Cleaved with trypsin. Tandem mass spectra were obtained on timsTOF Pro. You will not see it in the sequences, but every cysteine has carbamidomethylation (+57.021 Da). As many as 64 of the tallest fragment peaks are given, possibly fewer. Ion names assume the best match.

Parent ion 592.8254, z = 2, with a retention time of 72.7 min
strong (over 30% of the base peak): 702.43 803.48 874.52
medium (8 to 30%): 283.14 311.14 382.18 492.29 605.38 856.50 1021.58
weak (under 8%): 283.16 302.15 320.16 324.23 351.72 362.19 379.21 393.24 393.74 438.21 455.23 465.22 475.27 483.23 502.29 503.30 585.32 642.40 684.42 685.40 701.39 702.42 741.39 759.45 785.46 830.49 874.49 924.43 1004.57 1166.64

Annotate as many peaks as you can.
ion	m/z
a2	283.14
int FAT-18	302.15
b2	311.14
int FAT	320.16
int PLL	324.23
y6^2	351.72
y3	379.21
b3	382.18
y7-18^2	393.24
a4	455.23
b4-18	465.22
y4-17	475.27
b4	483.23
y4	492.29
y9-18^2	502.29
y5	605.38
y6-17	685.40
y6	702.43
y7-18	785.46
y7	803.48
y8-18	856.50
y8	874.52
y9	1021.58

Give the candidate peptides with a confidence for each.
YFATPLLFGR
Match probability: 99%
Runners-up: none

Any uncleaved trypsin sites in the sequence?
None.

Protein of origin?
Malate dehydrogenase (EDS130_LOCUS23747, A0A813Y778, Adineta ricciae), residues 295 to 304 (shared; other genes: 3).

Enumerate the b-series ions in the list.
b2, b3 and b4.